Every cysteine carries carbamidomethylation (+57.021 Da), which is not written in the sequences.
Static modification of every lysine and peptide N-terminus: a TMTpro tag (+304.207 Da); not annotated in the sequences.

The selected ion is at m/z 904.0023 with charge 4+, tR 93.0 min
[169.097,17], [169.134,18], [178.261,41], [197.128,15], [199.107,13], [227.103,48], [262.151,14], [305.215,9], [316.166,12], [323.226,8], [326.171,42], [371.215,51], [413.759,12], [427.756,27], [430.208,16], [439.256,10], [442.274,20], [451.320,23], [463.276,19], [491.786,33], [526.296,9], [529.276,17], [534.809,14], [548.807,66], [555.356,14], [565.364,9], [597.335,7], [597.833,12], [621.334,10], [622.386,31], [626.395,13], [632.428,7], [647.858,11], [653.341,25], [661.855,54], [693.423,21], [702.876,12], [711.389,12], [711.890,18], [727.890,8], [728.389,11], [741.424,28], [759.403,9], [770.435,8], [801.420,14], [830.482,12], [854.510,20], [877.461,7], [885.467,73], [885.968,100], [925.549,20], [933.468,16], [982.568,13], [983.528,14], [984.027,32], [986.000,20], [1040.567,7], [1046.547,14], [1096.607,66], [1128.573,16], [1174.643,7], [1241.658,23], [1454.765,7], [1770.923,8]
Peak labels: 451.32: y1 +K; 565.36: y2 +N; 622.39: y3 +G; 693.42: y4 +A; 830.48: y5 +H; 1128.57: y9; 1241.66: y10 +I; 621.33: y10^2; 1454.77: y12 +NV; 727.89: y12^2; 801.42: y13^2 +F; 885.47: y15^2 +PA; 983.53: y17^2 +PV; 442.27: b1 +H; 555.36: b2 +I; 626.40: b3 +A; 741.42: b4 +D; 371.22: b4^2; 854.51: b5 +L; 427.76: b5^2; 925.55: b6 +A; 463.28: b6^2; 982.57: b7 +G; 491.79: b7^2; 1096.61: b8 +N; 548.81: b8^2; 597.34: b9^2 +P; 661.86: b10^2 +E; 711.39: b11^2 +V; 653.34: b10-NH3^2; 702.88: b11-NH3^2; 169.10: int. PA; 169.13: int. PV-CO; 197.13: int. PV; 199.11: int. PE-CO; 227.10: int. PE; 316.17: int. PAF; 326.17: int. PEV; 430.21: int. PAFN; 439.26: int. PEVI; 529.28: int. PAFNV; 305.22: intact tag; 711.89: b11^2 13C; 728.39: y12^2 13C; 885.97: y15^2 13C; 984.03: y17^2 13C
Peptide matches:
1. HIADLAGNPEVILPVPAFNVIN(-nh3)GGSHAGNK, probability 0.70
Neutral mass: 3611.980 Da

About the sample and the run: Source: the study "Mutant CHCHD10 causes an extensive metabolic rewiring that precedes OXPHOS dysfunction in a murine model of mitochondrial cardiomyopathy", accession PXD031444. The sample derives from Mus musculus. Experimental condition: material: heart. Proteolytic enzyme: trypsin. MS/MS on Orbitrap Fusion Lumos, fragmentation by HCD.